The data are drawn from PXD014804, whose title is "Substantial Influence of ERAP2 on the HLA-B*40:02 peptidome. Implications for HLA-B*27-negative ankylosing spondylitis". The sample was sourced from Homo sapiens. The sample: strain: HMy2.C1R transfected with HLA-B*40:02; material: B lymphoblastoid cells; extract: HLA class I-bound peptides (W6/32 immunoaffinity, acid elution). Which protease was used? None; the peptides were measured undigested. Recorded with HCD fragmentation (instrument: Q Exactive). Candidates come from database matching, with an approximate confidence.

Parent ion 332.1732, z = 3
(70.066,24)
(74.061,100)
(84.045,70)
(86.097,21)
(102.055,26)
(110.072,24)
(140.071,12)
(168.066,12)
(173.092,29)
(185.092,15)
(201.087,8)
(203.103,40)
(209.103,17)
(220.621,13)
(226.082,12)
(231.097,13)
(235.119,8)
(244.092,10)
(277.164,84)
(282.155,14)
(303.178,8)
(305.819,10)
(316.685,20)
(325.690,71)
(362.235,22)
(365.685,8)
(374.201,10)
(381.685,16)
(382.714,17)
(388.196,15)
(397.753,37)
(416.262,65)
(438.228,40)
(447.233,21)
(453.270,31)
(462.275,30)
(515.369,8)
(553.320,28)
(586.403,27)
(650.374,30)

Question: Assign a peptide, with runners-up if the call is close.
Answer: TENPHGARL
Certainty: confident

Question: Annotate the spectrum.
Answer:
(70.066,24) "imm P"
(74.061,100) "a1"
(84.045,70) "imm E-H2O"
(86.097,21) "imm L/I"
(102.055,26) "imm E"
(110.072,24) "imm H"
(140.071,12) "?"
(168.066,12) "?"
(173.092,29) "?"
(185.092,15) "?"
(201.087,8) "?"
(203.103,40) "a2"
(209.103,17) "?"
(220.621,13) "?"
(226.082,12) "int(EN-H2O)"
(231.097,13) "b2"
(235.119,8) "int(PH)"
(244.092,10) "int(EN)"
(277.164,84) "y5++"
(282.155,14) "?"
(303.178,8) "?"
(305.819,10) "?"
(316.685,20) "?"
(325.690,71) "y6++"
(362.235,22) "?"
(365.685,8) "?"
(374.201,10) "y7-NH3++"
(381.685,16) "?"
(382.714,17) "y7++"
(388.196,15) "?"
(397.753,37) "?"
(416.262,65) "y4"
(438.228,40) "y8-H2O++"
(447.233,21) "y8++"
(453.270,31) "?"
(462.275,30) "?"
(515.369,8) "?"
(553.320,28) "y5"
(586.403,27) "?"
(650.374,30) "y6"

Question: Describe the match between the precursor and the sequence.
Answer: Error in ppm: -1.4 (calculated m/z 332.1737).

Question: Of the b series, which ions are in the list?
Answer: b2.